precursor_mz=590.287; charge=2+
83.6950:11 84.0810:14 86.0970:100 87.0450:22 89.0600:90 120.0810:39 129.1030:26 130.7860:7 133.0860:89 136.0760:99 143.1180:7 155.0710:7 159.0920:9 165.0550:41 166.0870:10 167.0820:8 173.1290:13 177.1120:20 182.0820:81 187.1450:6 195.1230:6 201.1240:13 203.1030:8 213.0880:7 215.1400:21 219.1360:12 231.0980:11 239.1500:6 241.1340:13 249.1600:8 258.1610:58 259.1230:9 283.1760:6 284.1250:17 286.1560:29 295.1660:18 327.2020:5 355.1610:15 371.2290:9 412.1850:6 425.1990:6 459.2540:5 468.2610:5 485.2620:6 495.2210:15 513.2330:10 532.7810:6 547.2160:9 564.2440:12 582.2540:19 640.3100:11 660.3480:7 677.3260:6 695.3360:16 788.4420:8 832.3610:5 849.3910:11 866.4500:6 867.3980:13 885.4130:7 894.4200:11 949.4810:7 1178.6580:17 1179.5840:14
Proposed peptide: WVPDAAGTSLY
Posterior probability: 90%
Other possibilities: none
Molecular formula: C55H78N12O17; Calculated monoisotopic mass: 1178.5608 Da; Backbone bonds with an ion: 4 of 10; Protein's organism: Homo sapiens; Observed mass: 1178.559 Da; Order taken from the database: W1-V2, P3-A6, G7-S9
Assigned peaks:
* 182.08 = y1
* 295.17 = y2
* 894.42 = y9
* 286.16 = b2
* 640.31 = b6
* 885.41 = b9
* 867.40 = b9-18
* 258.16 = a2
* 284.13 = int(PDA)
* 355.16 = int(PDAA)
* 412.19 = int(PDAAG)
* 513.23 = int(PDAAGT)
* 86.10 = L/I immonium
* 136.08 = Y immonium
* 159.09 = W immonium

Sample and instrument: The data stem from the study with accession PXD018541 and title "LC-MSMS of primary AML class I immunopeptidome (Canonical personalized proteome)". The biological material was derived from Homo sapiens. Experimental condition: material: xenograft tumor from NSG mouse; clinical group: acute myeloid leukemia; extract: MHC class I peptides. Measurement was carried out with no protease digestion. Measurements were performed with Q Exactive HF as the instrument.